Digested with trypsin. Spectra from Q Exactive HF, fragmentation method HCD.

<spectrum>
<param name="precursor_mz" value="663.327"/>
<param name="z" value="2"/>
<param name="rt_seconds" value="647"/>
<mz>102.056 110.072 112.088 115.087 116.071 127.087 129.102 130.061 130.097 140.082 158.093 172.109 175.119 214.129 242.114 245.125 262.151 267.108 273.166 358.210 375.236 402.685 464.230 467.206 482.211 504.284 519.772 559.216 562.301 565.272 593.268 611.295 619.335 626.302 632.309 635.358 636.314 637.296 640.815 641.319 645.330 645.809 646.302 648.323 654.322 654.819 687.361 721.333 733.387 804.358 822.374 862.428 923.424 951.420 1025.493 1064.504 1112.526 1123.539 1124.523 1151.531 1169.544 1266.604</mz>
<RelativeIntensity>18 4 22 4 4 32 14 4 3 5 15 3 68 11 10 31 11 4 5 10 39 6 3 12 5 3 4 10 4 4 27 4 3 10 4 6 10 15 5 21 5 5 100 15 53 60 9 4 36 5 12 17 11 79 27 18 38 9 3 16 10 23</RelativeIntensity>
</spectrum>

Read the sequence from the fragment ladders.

The neutral mass of the precursor (m/z 663.327, 2+) is 1324.639 Da.

y ladder, read from the C-terminal end, beginning with water plus a proton (19.018):
y1 175.119: +156.101 = R
y2 262.151: +87.032 = S
y3 375.236: +113.085 = L/I
y4 504.284: +129.048 = E
y? 733.387: +229.103 = a mass that would fit Q + T
y? 862.428: +129.041 = E
y? 1025.493: +163.065 = Y
y? 1112.526: +87.033 = S
From the last y ion up to MH+: 213.12 = R with the terminal +57.02

b ions, from the N-terminus, starting at a proton (1.007):
b1 214.129: +213.122 = R with the terminal +57.02
b3 464.230: +250.101 = a mass that would fit S + Y
b4 593.268: +129.038 = E
b? 721.333: +128.065 = a mass that would fit Q, or A + G
b? 822.374: +101.041 = T
b? 951.420: +129.046 = E
b? 1064.504: +113.084 = L/I
b? 1151.531: +87.027 = S
Final b -> MH+ less water: 156.11 = R

The steps fix (+57.02)-RSYE<gap 128.065>TELSR, where a mass stands for residues that they leave open. Each L may be isoleucine.

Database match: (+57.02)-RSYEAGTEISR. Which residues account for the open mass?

128.065: AG, 128.059 by calculation
Calculated mass 1324.637 Da; observed 1324.639 Da.

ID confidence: 85%
Peak identities:
| m/z | ion |
|---|---|
| 175.119 | y1+ |
| 262.151 | y2+ |
| 375.236 | y3+ |
| 504.284 | y4+ |
| 733.387 | y7+ |
| 862.428 | y8+ |
| 1025.493 | y9+ |
| 1112.526 | y10+ |
| 214.129 | b1+ |
| 464.230 | b3+ |
| 593.268 | b4+ |
| 721.333 | b6+ |
| 822.374 | b7+ |
| 951.420 | b8+ |
| 1064.504 | b9+ |
| 1151.531 | b10+ |
| 158.093 | y1-NH3+ |
| 245.125 | y2-NH3+ |
| 358.210 | y3-NH3+ |
| 645.330 | y6-NH3+ |
| 646.302 | b5-H2O+ |
| 804.358 | b7-H2O+ |
| 402.685 | b7-H2O++ |
| 467.206 | b8-H2O++ |
| 273.166 | a2+ |
| 565.272 | a4+ |
| 923.424 | a8+ |
| 1123.539 | a10+ |
| 654.322 | parent-H2O++ |
| 654.819 | parent-NH3++ |
| 102.056 | E immonium |
| 112.088 | R-NH3 immonium |